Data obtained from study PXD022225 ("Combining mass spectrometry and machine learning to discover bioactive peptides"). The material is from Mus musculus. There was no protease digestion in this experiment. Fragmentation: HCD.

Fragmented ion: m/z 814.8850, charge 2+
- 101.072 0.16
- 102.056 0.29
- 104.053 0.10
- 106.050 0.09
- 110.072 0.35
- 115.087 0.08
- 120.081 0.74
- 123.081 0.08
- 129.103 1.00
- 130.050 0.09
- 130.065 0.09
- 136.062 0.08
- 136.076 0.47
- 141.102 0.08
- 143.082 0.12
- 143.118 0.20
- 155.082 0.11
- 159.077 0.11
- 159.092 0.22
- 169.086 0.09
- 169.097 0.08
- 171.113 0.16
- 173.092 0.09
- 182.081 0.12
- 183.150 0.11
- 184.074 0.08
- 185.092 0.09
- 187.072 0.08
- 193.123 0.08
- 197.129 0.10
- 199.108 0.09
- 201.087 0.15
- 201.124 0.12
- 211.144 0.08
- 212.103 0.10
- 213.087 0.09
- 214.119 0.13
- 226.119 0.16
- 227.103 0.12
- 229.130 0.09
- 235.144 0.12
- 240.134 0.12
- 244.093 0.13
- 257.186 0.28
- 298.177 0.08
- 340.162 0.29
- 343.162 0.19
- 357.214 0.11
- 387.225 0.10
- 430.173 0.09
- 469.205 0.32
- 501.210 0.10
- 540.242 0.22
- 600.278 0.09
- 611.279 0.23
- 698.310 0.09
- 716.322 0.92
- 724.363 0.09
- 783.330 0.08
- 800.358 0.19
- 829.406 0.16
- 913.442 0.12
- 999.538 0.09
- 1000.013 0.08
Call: VNEWAAEIPGGQEAAS
Confidence: 90%
Formula: C70H105N19O26
Theoretical neutral mass: 1627.7478 Da
Matched intensity: 36%
Bond coverage: 6 of 15
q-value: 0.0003
Measured neutral mass: 1627.755 Da
Order not shown by the fragments: V1-N2, W4-A5, A6-E7, P9-A15
Assigned peaks:
- 101.072 0.16 = Q immonium
- 102.056 0.29 = E immonium
- 104.053 0.10 = none
- 106.050 0.09 = y1
- 110.072 0.35 = none
- 115.087 0.08 = none
- 120.081 0.74 = none
- 123.081 0.08 = none
- 129.103 1.00 = none
- 130.050 0.09 = none
- 130.065 0.09 = none
- 136.062 0.08 = none
- 136.076 0.47 = none
- 141.102 0.08 = none
- 143.082 0.12 = none
- 143.118 0.20 = none
- 155.082 0.11 = none
- 159.077 0.11 = y2-H2O
- 159.092 0.22 = W immonium
- 169.086 0.09 = none
- 169.097 0.08 = none
- 171.113 0.16 = none
- 173.092 0.09 = none
- 182.081 0.12 = none
- 183.150 0.11 = none
- 184.074 0.08 = none
- 185.092 0.09 = none
- 187.072 0.08 = none
- 193.123 0.08 = none
- 197.129 0.10 = none
- 199.108 0.09 = none
- 201.087 0.15 = none
- 201.124 0.12 = none
- 211.144 0.08 = none
- 212.103 0.10 = int PGG
- 213.087 0.09 = none
- 214.119 0.13 = b2
- 226.119 0.16 = none
- 227.103 0.12 = none
- 229.130 0.09 = none
- 235.144 0.12 = none
- 240.134 0.12 = none
- 244.093 0.13 = none
- 257.186 0.28 = none
- 298.177 0.08 = none
- 340.162 0.29 = int PGGQ
- 343.162 0.19 = b3
- 357.214 0.11 = none
- 387.225 0.10 = none
- 430.173 0.09 = int NEW
- 469.205 0.32 = int PGGQE
- 501.210 0.10 = int NEWA
- 540.242 0.22 = int PGGQEA
- 600.278 0.09 = b5
- 611.279 0.23 = none
- 698.310 0.09 = y8-H2O
- 716.322 0.92 = y8
- 724.363 0.09 = none
- 783.330 0.08 = b7-NH3
- 800.358 0.19 = b7
- 829.406 0.16 = y9
- 913.442 0.12 = b8
- 999.538 0.09 = none
- 1000.013 0.08 = none